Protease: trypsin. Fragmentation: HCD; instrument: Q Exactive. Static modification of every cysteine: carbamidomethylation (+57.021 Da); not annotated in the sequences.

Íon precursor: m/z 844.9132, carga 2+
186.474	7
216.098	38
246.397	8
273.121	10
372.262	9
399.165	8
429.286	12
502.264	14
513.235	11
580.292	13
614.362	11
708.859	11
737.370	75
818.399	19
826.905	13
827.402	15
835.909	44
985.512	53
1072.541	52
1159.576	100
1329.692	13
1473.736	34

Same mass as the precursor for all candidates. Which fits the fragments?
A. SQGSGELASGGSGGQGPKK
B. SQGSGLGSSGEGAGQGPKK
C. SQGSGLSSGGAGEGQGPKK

Chosen: C (SQGSGLSSGGAGEGQGPKK).

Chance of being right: 99%
Fragment matches:
  1159.576 y13
  737.370 y17^2
  985.512 y11
  1072.541 y12
  835.909 prec-H2O^2
  216.098 b2
  1473.736 y17
  580.292 y13^2
  1329.692 y15
  429.286 y4
  708.859 y16^2
  614.362 y6
  513.235 b6-NH3
  273.121 b3
  372.262 y3
  399.165 b5-H2O